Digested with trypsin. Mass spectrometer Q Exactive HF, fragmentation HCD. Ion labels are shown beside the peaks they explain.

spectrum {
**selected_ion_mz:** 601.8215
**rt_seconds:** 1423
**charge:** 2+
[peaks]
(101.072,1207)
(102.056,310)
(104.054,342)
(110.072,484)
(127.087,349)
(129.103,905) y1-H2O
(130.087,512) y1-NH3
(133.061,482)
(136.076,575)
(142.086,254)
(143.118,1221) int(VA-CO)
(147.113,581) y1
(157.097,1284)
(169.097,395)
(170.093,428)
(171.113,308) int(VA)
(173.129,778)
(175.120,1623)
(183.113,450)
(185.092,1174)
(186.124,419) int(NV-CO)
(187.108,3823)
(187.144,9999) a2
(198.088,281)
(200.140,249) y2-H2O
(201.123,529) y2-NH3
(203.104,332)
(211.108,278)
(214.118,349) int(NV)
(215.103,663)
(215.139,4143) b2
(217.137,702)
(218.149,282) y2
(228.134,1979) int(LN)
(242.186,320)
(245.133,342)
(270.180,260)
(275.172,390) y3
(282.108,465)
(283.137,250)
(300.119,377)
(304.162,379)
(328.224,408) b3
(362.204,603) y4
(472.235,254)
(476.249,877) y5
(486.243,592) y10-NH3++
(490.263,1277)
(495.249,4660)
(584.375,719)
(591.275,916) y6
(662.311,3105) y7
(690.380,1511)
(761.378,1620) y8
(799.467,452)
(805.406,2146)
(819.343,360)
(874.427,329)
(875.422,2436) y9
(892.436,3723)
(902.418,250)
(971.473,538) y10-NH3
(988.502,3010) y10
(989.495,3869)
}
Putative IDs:
* TILNVADNSGAK	secure
Mods: none; Calculated mass: 1201.6303 Da; Explained intensity: 49%; Cleavages seen: 10 of 11; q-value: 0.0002; Measured neutral mass: 1201.628 Da